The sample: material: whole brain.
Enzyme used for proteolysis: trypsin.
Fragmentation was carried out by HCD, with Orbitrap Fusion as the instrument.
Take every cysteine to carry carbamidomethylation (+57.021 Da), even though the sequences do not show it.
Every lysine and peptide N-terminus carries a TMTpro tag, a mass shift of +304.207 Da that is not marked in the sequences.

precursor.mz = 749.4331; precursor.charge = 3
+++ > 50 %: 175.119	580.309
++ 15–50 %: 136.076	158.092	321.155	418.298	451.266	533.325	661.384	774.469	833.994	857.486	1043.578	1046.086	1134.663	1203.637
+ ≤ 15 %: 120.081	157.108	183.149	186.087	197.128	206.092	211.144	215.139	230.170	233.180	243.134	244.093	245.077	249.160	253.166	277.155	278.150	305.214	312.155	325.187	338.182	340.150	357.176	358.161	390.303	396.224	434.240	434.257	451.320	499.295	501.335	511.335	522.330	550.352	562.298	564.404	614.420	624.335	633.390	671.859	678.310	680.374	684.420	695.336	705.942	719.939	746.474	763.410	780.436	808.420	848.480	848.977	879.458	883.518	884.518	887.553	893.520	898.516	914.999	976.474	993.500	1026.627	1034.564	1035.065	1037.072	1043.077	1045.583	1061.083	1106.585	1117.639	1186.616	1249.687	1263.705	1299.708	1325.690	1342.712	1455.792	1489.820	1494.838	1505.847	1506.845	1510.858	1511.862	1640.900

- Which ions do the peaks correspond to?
  175.119 (y1) | 338.182 (y2) | 451.266 (y3) | 580.309 (y4) | 695.336 (y5) | 808.420 (y6) | 879.458 (y7) | 993.500 (y8) | 1106.585 (y9) | 1203.637 (y10) | 680.374 (y11^2) | 857.486 (y14^2) | 914.999 (y15^2) | 418.298 (b1) | 533.325 (b2) | 661.384 (b3) | 774.469 (b4) | 887.553 (b5) | 522.330 (b6^2) | 684.420 (b9^2) | 719.939 (b10^2) | 833.994 (b12^2) | 898.516 (b13^2) | 157.108 (y1-18) | 158.092 (y1-17) | 321.155 (y2-17) | 434.240 (y3-17) | 562.298 (y4-18) | 678.310 (y5-17) | 976.474 (y8-17) | 1186.616 (y10-17) | 1342.712 (y11-17) | 671.859 (y11-17^2) | 1455.792 (y12-17) | 848.480 (y14-18^2) | 848.977 (y14-17^2) | 1026.627 (b6-17) | 390.303 (a1) | 633.390 (a3) | 746.474 (a4) | 183.149 (int(PI-28)) | 186.087 (int(NA)) | 211.144 (int(PI)) | 215.139 (int(EL-28)) | 243.134 (int(EL)) | 244.093 (int(DQ)) | 245.077 (int(DE)) | 249.160 (int(LY-28)) | 277.155 (int(LY)) | 325.187 (int(PIN)) | 340.150 (int(LDE-18)) | 357.176 (int(DQL)) | 358.161 (int(LDE)) | 396.224 (int(PINA)) | 511.335 (int(QLIR)) | 624.335 (int(PINALD)) | 136.076 (immonium Y) | 305.214 (tag ion)

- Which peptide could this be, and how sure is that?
  IDQLIRPINALDELYR - 0.99

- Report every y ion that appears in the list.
  y1, y2, y3, y4, y5, y6, y7, y8, y9, y10, y11, y14 and y15.

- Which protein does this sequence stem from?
  Phosphatidylinositol 3,4,5-trisphosphate-dependent Rac exchanger 1 protein (Prex1, A0A8I6GLR6), residues 1516 to 1531; number of other genes with the same peptide: 1.

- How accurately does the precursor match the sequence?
  Error +0.9 ppm vs. calculated m/z 749.4324.